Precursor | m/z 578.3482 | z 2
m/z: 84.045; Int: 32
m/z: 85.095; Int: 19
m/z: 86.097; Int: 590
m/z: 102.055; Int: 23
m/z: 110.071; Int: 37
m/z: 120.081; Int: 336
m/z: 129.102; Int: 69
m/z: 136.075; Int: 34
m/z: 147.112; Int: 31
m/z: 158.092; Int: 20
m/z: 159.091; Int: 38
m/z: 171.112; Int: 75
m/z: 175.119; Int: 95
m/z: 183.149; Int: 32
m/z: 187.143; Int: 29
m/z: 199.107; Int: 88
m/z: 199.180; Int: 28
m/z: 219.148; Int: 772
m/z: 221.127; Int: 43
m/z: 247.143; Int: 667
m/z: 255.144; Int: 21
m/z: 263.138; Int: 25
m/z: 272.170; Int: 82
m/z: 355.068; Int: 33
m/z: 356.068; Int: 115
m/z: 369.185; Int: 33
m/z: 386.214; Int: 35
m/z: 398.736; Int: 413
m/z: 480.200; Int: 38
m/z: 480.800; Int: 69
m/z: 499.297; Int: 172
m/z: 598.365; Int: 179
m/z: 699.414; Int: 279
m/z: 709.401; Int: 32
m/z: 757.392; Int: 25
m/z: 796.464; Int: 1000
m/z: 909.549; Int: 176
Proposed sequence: FVLPTVLNPR
Match confidence: 0.99
Close rivals: none in contention
Theoretical neutral mass: 1154.6812 Da
Matched intensity: 87%
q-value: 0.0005
Source protein: MGC83495 protein (vwa5a.2.L, Q6IND5)
Protein positions: 144-153
Precursor neutral mass: 1154.682 Da
Residues the ladder does not order: F1-V2
Fragment annotation: {"86.097": "imm(L/I)", "120.081": "imm(F)", "158.092": "y1-17", "171.112": "int(PT-28)", "175.119": "y1", "199.107": "int(PT)", "219.148": "a2", "247.143": "b2", "255.144": "y2-17", "272.170": "y2", "369.185": "y3-17", "386.214": "y3", "398.736": "y7^2", "499.297": "y4", "598.365": "y5", "699.414": "y6", "796.464": "y7", "909.549": "y8"}

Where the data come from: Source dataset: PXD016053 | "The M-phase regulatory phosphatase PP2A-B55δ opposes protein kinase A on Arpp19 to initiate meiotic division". The sample was taken from Xenopus laevis. The digest was prepared with trypsin. The mass spectrometer was Q Exactive Plus.